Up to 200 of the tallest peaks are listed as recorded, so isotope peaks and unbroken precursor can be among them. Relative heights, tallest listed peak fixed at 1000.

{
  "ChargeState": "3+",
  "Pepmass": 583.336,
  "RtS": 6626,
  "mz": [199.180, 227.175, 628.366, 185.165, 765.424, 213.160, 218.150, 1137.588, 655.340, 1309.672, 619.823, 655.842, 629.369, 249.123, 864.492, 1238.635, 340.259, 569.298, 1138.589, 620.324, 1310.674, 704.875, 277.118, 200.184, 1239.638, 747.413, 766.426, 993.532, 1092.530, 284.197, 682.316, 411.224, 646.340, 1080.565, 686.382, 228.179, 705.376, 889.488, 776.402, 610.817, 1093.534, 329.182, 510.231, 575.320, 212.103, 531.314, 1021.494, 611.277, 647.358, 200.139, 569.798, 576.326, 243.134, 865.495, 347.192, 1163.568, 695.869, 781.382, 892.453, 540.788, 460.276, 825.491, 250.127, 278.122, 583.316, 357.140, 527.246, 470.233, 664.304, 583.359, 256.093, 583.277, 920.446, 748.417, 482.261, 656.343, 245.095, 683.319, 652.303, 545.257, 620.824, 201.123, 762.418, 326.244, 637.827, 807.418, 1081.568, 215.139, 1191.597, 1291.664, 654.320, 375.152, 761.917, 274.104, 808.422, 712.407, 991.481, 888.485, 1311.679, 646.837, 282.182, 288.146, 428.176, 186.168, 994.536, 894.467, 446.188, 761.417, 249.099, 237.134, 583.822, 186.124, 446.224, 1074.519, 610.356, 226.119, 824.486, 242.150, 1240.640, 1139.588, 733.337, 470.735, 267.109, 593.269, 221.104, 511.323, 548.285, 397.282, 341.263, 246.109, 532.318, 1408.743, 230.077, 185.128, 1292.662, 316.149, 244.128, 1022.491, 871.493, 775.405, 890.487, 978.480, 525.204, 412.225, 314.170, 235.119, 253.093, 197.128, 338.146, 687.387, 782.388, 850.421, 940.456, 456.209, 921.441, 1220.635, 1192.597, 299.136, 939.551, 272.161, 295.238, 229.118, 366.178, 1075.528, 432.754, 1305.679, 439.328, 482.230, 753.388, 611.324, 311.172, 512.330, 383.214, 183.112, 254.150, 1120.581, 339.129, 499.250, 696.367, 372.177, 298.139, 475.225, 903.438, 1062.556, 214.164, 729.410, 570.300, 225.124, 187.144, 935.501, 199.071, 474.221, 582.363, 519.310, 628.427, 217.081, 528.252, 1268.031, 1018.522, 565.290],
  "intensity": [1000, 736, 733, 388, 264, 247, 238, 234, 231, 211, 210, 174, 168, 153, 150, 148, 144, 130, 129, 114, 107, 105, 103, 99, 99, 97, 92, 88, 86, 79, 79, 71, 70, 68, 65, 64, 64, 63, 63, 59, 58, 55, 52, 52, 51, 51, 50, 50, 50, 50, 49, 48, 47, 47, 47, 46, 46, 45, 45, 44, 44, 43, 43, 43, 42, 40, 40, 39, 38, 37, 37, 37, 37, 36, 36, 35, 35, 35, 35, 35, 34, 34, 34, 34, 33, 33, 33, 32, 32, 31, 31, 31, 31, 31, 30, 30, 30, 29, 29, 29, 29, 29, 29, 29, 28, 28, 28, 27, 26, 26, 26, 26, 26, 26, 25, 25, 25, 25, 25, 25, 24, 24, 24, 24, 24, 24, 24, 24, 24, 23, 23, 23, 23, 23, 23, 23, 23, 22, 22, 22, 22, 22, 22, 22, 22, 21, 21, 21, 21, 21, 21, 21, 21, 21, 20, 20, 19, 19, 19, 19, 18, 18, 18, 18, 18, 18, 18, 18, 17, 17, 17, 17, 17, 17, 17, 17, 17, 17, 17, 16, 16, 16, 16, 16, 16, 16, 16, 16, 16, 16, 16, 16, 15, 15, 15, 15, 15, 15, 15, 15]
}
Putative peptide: IIIVATGSEVHPALEAK
Probability: 0.99
Mods: none
Calculated monoisotopic mass: 1746.9880 Da
Bond coverage: 14 of 16
Precursor neutral mass: 1746.986 Da
Matched peaks: 218.150 y2, 347.192 y3, 460.276 y4, 531.314 y5, 628.366 y6, 765.424 y7, 383.214 y7^2, 864.492 y8, 432.754 y8^2, 993.532 y9, 1080.565 y10, 540.788 y10^2, 1137.588 y11, 569.298 y11^2, 1238.635 y12, 619.823 y12^2, 1309.672 y13, 655.340 y13^2, 1408.743 y14, 704.875 y14^2, 761.417 y15^2, 227.175 b2, 340.259 b3, 439.328 b4, 200.139 y2-18, 201.123 y2-17, 329.182 y3-18, 610.356 y6-18, 747.413 y7-18, 1062.556 y10-18, 1220.635 y12-18, 610.817 y12-18^2, 1291.664 y13-18, 646.340 y13-18^2, 695.869 y14-18^2, 199.180 a2, 185.128 AL internal, 185.165 IV-28 internal, 199.071 SE-18 internal, 213.160 IV internal, 215.139 LE-28 internal, 217.081 SE internal, 225.124 LE-18 internal, 229.118 EV internal, 235.119 HP internal, 237.134 VH internal, 243.134 LE internal, 246.109 TGS internal, 254.150 VAT-18 internal, 256.093 GSE-18 internal, 272.161 VAT internal, 274.104 GSE internal, 282.182 PAL internal, 284.197 IVA internal, 298.139 SEV-18 internal, 314.170 ALE internal, 316.149 SEV internal, 326.244 IIV internal, 366.178 EVH internal, 375.152 TGSE internal, 397.282 IIVA internal, 411.224 PALE internal, 482.261 PALEA internal, 186.168 IV-28 internal iso1, 200.184 a2 iso1, 214.164 IV internal iso1, 228.179 b2 iso1, 341.263 b3 iso1, 412.225 PALE internal iso1, 532.318 y5 iso1, 569.798 y11^2 iso1, 570.300 y11^2 iso2, 611.324 y12-18^2 iso1, 620.324 y12^2 iso1, 620.824 y12^2 iso2, 629.369 y6 iso1, 646.837 y13-18^2 iso1, 655.842 y13^2 iso1, 656.343 y13^2 iso2, 696.367 y14-18^2 iso1, 705.376 y14^2 iso1, 748.417 y7-18 iso1, 761.917 y15^2 iso1, 762.418 y15^2 iso2, 766.426 y7 iso1, 865.495 y8 iso1, 994.536 y9 iso1, 1081.568 y10 iso1, 1138.589 y11 iso1, 1139.588 y11 iso2, 1239.638 y12 iso1, 1240.640 y12 iso2, 1292.662 y13-18 iso1, 1310.674 y13 iso1, 1311.679 y13 iso2

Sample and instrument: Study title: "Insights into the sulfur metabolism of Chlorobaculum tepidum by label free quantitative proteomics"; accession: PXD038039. The sample comes from Chlorobaculum tepidum TLS. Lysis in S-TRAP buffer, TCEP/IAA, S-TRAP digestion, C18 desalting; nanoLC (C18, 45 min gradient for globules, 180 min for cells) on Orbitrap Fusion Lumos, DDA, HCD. Conditions of this sample: material: whole cell lysate; time: 20 hours post incubation. The proteins underwent trypsin digestion. The experiment used HCD for fragmentation.